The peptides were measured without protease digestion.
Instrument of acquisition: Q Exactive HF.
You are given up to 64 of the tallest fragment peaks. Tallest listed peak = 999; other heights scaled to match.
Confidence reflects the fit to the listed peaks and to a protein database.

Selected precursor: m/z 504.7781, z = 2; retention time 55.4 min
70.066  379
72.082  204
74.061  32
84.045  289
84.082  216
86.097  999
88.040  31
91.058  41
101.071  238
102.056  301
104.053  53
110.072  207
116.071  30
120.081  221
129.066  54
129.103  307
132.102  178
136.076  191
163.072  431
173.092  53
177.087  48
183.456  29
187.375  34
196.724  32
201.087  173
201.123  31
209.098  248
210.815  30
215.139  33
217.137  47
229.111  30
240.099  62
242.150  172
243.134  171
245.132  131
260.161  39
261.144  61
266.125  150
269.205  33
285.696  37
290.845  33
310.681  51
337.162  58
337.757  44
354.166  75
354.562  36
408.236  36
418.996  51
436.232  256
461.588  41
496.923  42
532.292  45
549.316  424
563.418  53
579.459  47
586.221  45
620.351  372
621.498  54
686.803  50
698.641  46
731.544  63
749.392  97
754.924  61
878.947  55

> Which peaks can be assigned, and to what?
y(1)	132.102
y(2)	260.161
b(2)	266.125
b(3)	337.162
b(4)	436.232
b(5)	549.316
b(6)	620.351
b(6)²⁺	310.681
b(7)	749.392
y(2)-H2O	242.150
y(2)-NH3	243.134
b(5)-NH3	532.292
a(4)	408.236
immonium V	72.082
immonium E-H2O	84.045
immonium L/I	86.097
immonium Q	101.071
immonium E	102.056
immonium H	110.072

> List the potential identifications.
{"HQAVIAEQL": "high"}